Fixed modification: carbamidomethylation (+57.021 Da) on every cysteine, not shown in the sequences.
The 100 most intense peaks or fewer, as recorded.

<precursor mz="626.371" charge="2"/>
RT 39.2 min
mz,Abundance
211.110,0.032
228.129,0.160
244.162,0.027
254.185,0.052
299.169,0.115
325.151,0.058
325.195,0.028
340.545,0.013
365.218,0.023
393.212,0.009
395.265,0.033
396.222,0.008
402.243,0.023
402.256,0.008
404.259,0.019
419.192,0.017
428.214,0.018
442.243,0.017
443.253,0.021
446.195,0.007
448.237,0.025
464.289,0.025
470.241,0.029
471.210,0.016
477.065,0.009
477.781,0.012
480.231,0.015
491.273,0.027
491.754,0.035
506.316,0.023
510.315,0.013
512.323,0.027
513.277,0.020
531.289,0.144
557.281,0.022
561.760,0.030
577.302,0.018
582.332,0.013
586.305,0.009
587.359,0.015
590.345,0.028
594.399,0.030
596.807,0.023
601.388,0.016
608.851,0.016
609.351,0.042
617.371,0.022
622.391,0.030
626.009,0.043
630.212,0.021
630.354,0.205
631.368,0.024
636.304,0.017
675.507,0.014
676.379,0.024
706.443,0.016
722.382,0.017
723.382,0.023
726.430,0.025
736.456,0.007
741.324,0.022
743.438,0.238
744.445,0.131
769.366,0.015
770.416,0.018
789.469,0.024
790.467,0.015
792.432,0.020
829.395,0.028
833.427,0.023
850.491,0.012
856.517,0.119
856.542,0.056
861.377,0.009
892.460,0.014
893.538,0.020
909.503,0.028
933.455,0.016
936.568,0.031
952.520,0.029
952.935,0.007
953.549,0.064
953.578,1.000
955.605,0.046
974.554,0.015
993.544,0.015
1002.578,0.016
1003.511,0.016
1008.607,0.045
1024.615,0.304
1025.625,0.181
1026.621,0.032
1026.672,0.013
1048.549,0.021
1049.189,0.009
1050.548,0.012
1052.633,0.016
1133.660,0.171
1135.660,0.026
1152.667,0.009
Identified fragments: 211.11 (b(2)-NH3+), 299.17 (b(3)+), 395.27 (internal APLI), 396.22 (b(4)+), 402.24 (y(3)+), 513.28 (y(4)-H2O+), 531.29 (y(4)+), 594.40 (a(6)+), 617.37 (precursor-H2O++), 622.39 (b(6)+), 630.35 (y(5)+), 743.44 (y(6)+), 744.45 (y(6)+ M+1), 850.49 (b(8)+), 856.52 (y(7)+), 936.57 (y(8)-NH3+), 953.58 (y(8)+), 1024.62 (y(9)+), 1025.63 (y(9)+ M+1), 1026.62 (y(9)+ M+2), 1135.66 (y(10)-NH3+), 1152.67 (y(10)+)
Proposed peptide: VQAPLIVEINR (99%)
Elemental formula: C56H98N16O16 | Calculated mass: 1250.7347 Da | Explained intensity: 58% | Backbone bonds with an ion: 8 of 10 | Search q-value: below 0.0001 | Stretches of unproven order: I9-R11

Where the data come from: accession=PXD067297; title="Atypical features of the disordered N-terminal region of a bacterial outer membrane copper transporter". The sample analysed here came from Caulobacter vibrioides NA1000. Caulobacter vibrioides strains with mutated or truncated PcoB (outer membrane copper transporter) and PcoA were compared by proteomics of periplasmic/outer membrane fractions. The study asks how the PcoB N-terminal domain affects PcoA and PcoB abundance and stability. Experimental condition: strain: NA1000; medium: PYE. Protease: trypsin. Instrument used: timsTOF Pro.